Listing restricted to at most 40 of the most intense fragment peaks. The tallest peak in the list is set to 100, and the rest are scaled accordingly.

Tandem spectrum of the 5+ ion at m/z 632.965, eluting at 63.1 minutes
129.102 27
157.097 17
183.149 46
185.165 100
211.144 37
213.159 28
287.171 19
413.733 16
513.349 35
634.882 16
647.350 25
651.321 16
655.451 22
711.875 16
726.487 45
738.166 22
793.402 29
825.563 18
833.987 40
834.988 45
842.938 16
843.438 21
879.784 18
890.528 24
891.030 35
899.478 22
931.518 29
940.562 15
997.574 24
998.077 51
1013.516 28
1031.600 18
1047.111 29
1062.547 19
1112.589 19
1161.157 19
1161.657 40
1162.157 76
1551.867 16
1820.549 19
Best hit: IVGVGQTGKPMVDVIGWRLDDVVALIKGPK, very likely, 90%
Calculated mass: 3159.7842 Da
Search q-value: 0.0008
Protein match: Tail-specific protease (prc, P23865)
Protein positions: 282-311
Residues the ladder does not order: I1-V2, G3-V4, G5-K9, P10-M11, D13-V14, W17-V22, L25-K30
Peak labels: {"a2": 185.165, "y21++ 2nd isotope": 1162.157, "y18++ isotope": 998.077, "y7": 726.487, "y15++": 833.987, "y21++ isotope": 1161.657, "y16++ isotope": 891.030, "y26+++": 931.518, "y19++": 1047.111, "b2": 213.159, "y1-H2O": 129.102, "y18++": 997.574, "y16++": 890.528, "y6": 655.451, "internal TGK": 287.171, "y21++": 1161.157, "y8": 825.563, "b16": 1551.867}

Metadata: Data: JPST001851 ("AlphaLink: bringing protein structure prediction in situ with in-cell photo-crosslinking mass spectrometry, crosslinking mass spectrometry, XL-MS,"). The specimen is from Escherichia coli. Sample conditions: run type: fraction series; strain: K12; material: cells; treatment: photo-leucine labelling and in-cell UV crosslinking; dose: 0.75 mM photo-leucine; time: 22 h growth; medium: M9 minimal medium with 0.2% glucose; extract: membrane fraction, crosslinked peptides enriched by SCX and SEC; fraction: SCX20_SEC6. The digesting enzyme was trypsin. Which instrument? Orbitrap Fusion Lumos.